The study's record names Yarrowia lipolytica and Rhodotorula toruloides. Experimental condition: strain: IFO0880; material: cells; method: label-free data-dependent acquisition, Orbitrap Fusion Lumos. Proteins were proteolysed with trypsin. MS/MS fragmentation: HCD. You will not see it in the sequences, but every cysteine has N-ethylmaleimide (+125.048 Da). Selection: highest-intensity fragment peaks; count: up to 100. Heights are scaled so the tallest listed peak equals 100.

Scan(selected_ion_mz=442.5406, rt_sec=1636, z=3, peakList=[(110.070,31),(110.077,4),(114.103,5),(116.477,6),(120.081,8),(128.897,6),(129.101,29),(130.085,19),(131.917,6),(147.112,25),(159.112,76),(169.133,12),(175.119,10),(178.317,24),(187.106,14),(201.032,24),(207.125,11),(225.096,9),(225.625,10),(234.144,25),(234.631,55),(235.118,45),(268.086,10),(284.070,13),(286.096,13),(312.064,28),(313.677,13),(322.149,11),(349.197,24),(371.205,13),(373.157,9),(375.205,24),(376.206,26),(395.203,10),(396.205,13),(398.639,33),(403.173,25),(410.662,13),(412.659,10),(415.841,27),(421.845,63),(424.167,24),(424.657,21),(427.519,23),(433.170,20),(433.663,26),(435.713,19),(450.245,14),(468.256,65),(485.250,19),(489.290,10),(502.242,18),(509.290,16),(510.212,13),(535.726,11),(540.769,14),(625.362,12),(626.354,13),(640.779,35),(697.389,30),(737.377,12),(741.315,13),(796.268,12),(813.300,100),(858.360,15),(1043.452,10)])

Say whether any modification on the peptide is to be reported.
Nope.

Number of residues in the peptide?
Its length is 10 residues.

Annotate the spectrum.
H immonium 110.070 | y1-H2O 129.101 | y1-NH3 130.085 | y1 147.112 | y4-H2O(2+) 225.625 | y2 234.144 | y4(2+) 234.631 | internal PHS 322.149 | y3 371.205 | internal MRD 403.173 | y7(2+) 435.713 | y4-H2O 450.245 | y4 468.256 | y8(2+) 485.250 | internal VMRD 502.242 | y9-NH3(2+) 540.769 | b6 858.360

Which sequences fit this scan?
  CQVMRDPHSK 98%

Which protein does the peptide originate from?
RRM domain-containing protein (Rt10032_c15g5574, A0A511KMJ1, Rhodotorula toruloides), residues 55 to 64; the same sequence is also encoded elsewhere (other genes: 2).

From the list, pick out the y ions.
y1, y2, y3, y4, y7 and y8.

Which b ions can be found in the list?
b6.